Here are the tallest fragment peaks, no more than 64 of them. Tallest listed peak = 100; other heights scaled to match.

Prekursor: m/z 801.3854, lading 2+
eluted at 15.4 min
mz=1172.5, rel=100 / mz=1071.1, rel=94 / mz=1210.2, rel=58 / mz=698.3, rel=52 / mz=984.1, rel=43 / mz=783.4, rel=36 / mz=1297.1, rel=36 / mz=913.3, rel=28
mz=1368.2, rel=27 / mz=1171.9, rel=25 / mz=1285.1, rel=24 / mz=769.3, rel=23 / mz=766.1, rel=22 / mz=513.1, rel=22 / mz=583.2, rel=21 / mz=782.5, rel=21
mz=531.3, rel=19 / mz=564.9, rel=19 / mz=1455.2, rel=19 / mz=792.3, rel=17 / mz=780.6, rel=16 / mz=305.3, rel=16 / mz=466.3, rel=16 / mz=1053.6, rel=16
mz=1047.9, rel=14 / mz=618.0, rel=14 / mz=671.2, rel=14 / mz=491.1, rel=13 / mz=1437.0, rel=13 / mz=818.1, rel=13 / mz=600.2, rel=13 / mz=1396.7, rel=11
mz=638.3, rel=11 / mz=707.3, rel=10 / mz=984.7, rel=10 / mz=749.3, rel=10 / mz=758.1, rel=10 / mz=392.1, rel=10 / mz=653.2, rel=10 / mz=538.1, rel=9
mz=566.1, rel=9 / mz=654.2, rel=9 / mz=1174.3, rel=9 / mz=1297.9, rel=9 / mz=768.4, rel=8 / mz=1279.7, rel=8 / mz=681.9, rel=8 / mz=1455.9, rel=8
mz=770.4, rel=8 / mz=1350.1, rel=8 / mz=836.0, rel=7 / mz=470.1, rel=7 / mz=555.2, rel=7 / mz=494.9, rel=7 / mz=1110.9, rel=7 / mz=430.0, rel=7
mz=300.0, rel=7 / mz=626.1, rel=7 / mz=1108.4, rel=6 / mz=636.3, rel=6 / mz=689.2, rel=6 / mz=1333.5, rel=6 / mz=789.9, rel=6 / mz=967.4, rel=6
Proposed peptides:
1) TSQITSAM[Oxidation]QM[Oxidation]VSASK | firm, 99%
Theoretical neutral mass: 1600.7437 Da
Error: +7.9 ppm
Intensity explained: 54%
Bond coverage: 11 of 14
Source protein: ATP synthase gamma chain (atpG, A0A2T5IN58)
Residues: 18-32
Observed mass: 1600.756 Da
Order not fixed by the main ion series: T1-S2, Q3-I4, Q9-M10
Identified fragments: 300.0: b3-NH3+; 392.1: y4+; 430.0: b4+; 491.1: y5+; 513.1: b5-H2O+; 618.0: b6+; 689.2: b7+; 698.3: y13-H2O++; 707.3: y13++; 766.1: y7+; 792.3: precursor-H2O++; 818.1: b8-H2O+; 836.0: b8+; 913.3: y8+; 984.1: y9+; 1071.1: y10+; 1172.5: y11+; 1210.2: b11+; 1297.1: b12+; 1350.1: b13-H2O+; 1368.2: b13+; 1455.2: b14+

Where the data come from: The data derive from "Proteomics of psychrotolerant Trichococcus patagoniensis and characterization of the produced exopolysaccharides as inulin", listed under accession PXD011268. Organism: Trichococcus patagoniensis. Conditions of this sample: strain: DSM 18806T; material: cells; treatment: growth at 0 °C; extract: French press lysate, in-gel tryptic digest; fraction: gel slice c. Protein digestion was performed with trypsin. Setup: LTQ Orbitrap, CID. Fragments were measured at unit resolution, so match them within 0.5 m/z.